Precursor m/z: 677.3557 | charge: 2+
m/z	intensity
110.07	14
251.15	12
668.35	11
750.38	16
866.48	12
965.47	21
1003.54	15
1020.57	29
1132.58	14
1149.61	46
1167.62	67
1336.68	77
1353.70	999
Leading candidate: RTRLEQVHEW
Certainty: 60%
Peak identities: 110.07 = imm H, 668.35 = parent-18^2, 866.48 = b7-17, 1003.54 = b8-17, 1020.57 = b8, 1132.58 = b9-17, 1149.61 = b9, 1353.70 = parent

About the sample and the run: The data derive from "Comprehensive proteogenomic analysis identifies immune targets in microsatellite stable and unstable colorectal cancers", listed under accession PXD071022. The sample is from Homo sapiens. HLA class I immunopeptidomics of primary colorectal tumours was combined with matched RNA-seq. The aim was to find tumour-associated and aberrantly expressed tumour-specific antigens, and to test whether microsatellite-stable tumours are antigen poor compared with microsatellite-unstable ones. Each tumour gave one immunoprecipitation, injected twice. The peptides were measured without protease digestion. Mass spectrometer: Orbitrap Ascend.